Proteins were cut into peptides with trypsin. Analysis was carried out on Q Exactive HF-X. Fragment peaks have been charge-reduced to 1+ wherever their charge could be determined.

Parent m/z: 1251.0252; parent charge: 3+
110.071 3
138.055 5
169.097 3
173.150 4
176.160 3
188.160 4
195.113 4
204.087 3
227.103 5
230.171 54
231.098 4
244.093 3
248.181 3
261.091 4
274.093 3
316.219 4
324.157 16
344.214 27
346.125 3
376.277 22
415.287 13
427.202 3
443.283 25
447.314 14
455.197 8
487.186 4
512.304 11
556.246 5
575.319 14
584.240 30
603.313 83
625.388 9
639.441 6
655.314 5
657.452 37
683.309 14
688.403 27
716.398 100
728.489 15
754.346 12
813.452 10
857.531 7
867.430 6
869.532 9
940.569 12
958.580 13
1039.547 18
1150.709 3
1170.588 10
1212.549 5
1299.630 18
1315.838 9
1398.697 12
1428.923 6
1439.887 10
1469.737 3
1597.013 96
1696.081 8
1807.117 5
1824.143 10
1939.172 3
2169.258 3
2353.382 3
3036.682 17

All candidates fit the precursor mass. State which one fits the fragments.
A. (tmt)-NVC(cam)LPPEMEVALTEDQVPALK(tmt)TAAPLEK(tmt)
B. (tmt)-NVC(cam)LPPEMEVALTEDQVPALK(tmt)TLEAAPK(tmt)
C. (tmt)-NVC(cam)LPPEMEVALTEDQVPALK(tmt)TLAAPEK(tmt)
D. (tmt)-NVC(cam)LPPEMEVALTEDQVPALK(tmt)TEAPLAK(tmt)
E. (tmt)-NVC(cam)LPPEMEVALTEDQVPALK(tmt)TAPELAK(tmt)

Option D. Matched b and y ion counts: 21 for A, 21 for B, 21 for C, 24 for D and 22 for E.

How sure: firm, 99%
Matched peaks:
internal-PA	169.097
internal-PP	195.113
internal-PE	227.103
tag ion	230.171
internal-TE	231.098
internal-DQ	244.093
internal-EM	261.091
a1	316.219
internal-PPE	324.157
b1	344.214
internal-TED	346.125
y1	376.277
a2	415.287
b2	443.283
y2	447.314
internal-PPEM	455.197
internal-PEME	487.186
a3	575.319
internal-PPEME	584.240
b3	603.313
y4-H2O	639.441
y4	657.452
internal-PPEMEV	683.309
a4	688.403
b4	716.398
y5	728.489
b5	813.452
y6	857.531
internal-PALK(tmt)TE	869.532
y7-H2O	940.569
y7	958.580
b7	1039.547
b8	1170.588
b9	1299.630
y8	1315.838
b10	1398.697
y9	1428.923
b11	1469.737
y11	1597.013
y12	1696.081
y13-NH3	1807.117
y13	1824.143
y14	1939.172
y16	2169.258
y18	2353.382